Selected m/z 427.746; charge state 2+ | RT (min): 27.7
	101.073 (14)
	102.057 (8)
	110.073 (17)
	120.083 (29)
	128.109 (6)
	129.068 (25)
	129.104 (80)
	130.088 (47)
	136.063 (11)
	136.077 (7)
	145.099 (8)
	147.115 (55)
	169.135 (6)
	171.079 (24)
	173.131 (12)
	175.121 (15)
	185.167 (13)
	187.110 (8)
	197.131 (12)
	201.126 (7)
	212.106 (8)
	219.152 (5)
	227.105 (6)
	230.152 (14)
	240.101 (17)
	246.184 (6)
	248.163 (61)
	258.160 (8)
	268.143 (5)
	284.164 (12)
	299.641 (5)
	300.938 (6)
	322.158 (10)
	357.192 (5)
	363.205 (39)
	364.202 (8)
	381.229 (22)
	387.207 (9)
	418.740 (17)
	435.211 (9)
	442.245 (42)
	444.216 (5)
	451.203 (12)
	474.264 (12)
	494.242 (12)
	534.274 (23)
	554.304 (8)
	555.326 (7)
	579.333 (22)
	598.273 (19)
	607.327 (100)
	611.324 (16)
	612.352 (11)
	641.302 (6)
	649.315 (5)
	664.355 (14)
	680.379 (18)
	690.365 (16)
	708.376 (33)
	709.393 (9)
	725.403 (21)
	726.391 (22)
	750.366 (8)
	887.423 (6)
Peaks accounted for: 147.115 -> y(1) +K | 248.163 -> y(2) +T | 474.264 -> y(4) +PE | 381.229 -> b(3) +[Gln->pyro-Glu]-QLR | 607.327 -> b(5) +PE | 708.376 -> b(6) +T | 129.104 -> y(1)-H2O | 130.088 -> y(1)-NH3 | 230.152 -> y(2)-H2O | 612.352 -> y(5)-H2O | 364.202 -> b(3)-NH3 | 690.365 -> b(6)-H2O | 197.131 -> a(2) | 579.333 -> a(5) | 680.379 -> a(6) | 418.740 -> precursor-H2O^2 | 101.073 -> Q immonium | 102.057 -> E immonium
Call: [Gln->pyro-Glu]-QLRPETK, probability 0.85
Share of listed intensity explained: 49%; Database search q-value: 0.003; Observed mass: 853.477 Da; Residues whose order the peaks leave open: Q1-R3, P4-E5

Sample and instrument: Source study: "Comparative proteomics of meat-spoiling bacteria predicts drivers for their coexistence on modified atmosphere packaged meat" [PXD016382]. Digestion enzyme: trypsin. Spectra were acquired by HCD fragmentation; the instrument was Q Exactive HF-X.